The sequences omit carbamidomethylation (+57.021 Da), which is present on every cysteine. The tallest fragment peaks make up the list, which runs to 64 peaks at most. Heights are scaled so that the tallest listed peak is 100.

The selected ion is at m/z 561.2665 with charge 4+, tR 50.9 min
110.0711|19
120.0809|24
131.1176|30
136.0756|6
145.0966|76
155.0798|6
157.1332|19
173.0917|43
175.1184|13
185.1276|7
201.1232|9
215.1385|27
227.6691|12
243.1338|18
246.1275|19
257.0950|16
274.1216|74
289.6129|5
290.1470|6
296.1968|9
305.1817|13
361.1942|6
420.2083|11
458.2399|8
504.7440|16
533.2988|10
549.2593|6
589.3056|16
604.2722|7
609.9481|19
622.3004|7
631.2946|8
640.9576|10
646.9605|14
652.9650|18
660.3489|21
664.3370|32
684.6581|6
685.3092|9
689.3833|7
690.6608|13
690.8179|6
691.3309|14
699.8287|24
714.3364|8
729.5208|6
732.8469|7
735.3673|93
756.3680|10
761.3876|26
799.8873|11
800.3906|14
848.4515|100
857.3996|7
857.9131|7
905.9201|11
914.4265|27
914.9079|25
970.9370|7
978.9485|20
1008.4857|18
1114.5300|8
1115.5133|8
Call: TALENDSLHFSEHTALWDR, firm
Mods: none; Molecular formula: C98H144N28O33; Theoretical neutral mass: 2241.0451 Da; Share of listed intensity explained: 49%; Bonds covered: 15 of 18; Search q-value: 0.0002; Source protein: Isoform 2 of cAMP-dependent protein kinase catalytic subunit beta (PRKACB, P22694-2); Taxon: Homo sapiens; Order not fixed by the main ion series: S11-H13, L16-W17
Annotation: {"175.1184": "y(1)", "290.1470": "y(2)", "589.3056": "y(4)", "660.3489": "y(5)", "761.3876": "y(6)", "1114.5300": "y(9)", "631.2946": "y(10) 2+", "699.8287": "y(11) 2+", "756.3680": "y(12) 2+", "799.8873": "y(13) 2+", "857.3996": "y(14) 2+", "914.4265": "y(15) 2+", "609.9481": "y(15) 3+", "978.9485": "y(16) 2+", "652.9650": "y(16) 3+", "690.6608": "y(17) 3+", "714.3364": "y(18) 3+", "173.0917": "b(2)", "549.2593": "y(9)-NH3 2+", "622.3004": "y(10)-H2O 2+", "690.8179": "y(11)-H2O 2+", "691.3309": "y(11)-NH3 2+", "905.9201": "y(15)-NH3 2+", "155.0798": "b(2)-H2O", "145.0966": "a(2)", "157.1332": "internal-AL-CO", "185.1276": "internal-AL", "201.1232": "internal-SL", "215.1385": "internal-LE-CO", "243.1338": "internal-LE", "110.0711": "immonium H", "120.0809": "immonium F", "800.3906": "y(13) 2+ 13C"}

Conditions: Sample organism: Homo sapiens. The sample: material: colon biopsy tissue; clinical group: severe ulcerative colitis; treatment: none (no infliximab history). Proteins were digested with trypsin. MS/MS on Orbitrap Exploris 480, fragmentation by HCD.